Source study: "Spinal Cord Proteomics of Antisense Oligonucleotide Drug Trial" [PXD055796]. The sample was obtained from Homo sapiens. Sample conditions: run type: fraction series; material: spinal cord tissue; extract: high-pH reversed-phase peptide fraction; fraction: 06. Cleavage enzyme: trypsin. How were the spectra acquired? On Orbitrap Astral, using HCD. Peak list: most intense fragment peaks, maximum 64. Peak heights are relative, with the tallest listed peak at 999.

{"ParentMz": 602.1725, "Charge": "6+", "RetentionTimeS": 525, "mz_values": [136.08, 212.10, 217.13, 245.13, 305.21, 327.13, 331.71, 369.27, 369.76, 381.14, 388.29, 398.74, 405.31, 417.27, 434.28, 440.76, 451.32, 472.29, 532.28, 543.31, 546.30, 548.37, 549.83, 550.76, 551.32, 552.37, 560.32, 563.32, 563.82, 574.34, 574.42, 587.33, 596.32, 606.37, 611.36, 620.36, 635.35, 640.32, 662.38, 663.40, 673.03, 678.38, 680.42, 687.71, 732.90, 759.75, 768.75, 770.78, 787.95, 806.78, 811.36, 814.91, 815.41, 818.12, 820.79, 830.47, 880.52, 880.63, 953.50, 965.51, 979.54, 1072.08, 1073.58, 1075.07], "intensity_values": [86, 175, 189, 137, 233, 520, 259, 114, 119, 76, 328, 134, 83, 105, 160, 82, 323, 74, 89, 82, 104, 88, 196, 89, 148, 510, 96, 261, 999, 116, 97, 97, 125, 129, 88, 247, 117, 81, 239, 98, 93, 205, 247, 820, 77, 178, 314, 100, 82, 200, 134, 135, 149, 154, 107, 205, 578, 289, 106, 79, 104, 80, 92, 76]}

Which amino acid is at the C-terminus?
Lysine, K.

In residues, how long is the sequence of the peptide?
Residues: 21.

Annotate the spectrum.
ion	m/z
y_1	451.32
y_2	552.37
y_3	680.42
y_7^2	560.32
b_1^2	369.27
b_4^2	563.82
b_5^2	620.36
b_9^2	814.91
b_10^3	687.71
b_13^3	806.78
b_14^3	830.47
y_3-NH3	663.40
y_3-H2O^2	331.71
y_7-H2O^2	551.32
y_8-NH3^2	587.33
b_5-H2O^2	611.36
internal PND	327.13
internal GGDK[TMTpro]	662.38
tag ion	305.21
b_9^2 13C	815.41

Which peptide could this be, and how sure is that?
1) [TMTpro]-K[TMTpro]MEEIC[Carbamidomethyl]GGDK[TMTpro]PFLAPNDLQTK[TMTpro]	high, 99%

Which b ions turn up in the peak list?
b1, b4, b5, b9, b10, b13 and b14.

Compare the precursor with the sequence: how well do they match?
With a calculated m/z of 602.1722, the error comes to +0.5 ppm.

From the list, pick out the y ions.
y1, y2, y3 and y7.

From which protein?
Atlastin-1 (ATL1, Q8WXF7), residues 370 to 390.